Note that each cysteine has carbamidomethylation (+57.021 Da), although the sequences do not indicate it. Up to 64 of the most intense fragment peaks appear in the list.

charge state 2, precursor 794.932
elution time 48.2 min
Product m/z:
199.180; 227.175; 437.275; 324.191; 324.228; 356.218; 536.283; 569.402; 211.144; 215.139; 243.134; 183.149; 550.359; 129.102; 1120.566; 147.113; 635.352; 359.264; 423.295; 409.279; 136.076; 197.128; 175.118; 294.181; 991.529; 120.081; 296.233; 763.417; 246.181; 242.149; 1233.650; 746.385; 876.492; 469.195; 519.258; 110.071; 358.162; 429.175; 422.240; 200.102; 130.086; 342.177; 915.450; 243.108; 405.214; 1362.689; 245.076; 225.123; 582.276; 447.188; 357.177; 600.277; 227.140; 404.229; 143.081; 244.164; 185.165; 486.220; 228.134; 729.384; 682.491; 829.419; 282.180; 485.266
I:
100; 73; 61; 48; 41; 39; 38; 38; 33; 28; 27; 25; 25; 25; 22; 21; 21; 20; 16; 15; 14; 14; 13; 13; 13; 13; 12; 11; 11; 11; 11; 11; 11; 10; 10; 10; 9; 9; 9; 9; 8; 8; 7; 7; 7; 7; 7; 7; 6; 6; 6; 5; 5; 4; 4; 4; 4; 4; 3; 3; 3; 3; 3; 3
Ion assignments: {"Imm-F": 120.081, "y(1)-H2O": 129.102, "y(1)-NH3": 130.086, "y(1)": 147.113, "a(2)": 199.180, "internal-LE-CO": 215.139, "internal-LE-H2O": 225.123, "b(2)": 227.175, "internal-QV": 228.134, "internal-LQ": 242.149, "internal-NQ": 243.108, "internal-LE": 243.134, "internal-ED": 245.076, "y(2)": 294.181, "internal-QVN": 342.177, "b(3)": 356.218, "internal-DLQ": 357.177, "internal-IED": 358.162, "y(3)-H2O": 404.229, "y(3)-NH3": 405.214, "y(3)": 422.240, "internal-EDLQ": 486.220, "y(4)-NH3": 519.258, "y(4)": 536.283, "y(5)": 635.352, "y(12)-H2O^2+": 729.384, "y(6)-NH3": 746.385, "y(6)": 763.417, "y(7)": 876.492, "y(8)": 991.529, "y(9)": 1120.566, "y(10)": 1233.650, "y(11)": 1362.689}
ID: LLEIEDLQVNQFK [99%]
Modifications: none
Chemical formula: C72H117N17O23
Calculated mass: 1587.8508 Da
Intensity explained: 55%
Bond coverage: 11 of 12
From protein: Ras GTPase-activating-like protein IQGAP1 (IQGAP1, P46940)
Taxon: Homo sapiens

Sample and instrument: The sample was prepared from Homo sapiens. Conditions of this sample: material: lung tissue; clinical group: lung squamous cell carcinoma tumor; method: label-free LC-MS/MS, Q Exactive, basic reversed-phase fractionation; fraction: bRPLC fraction 12. Fragmentation was carried out by HCD.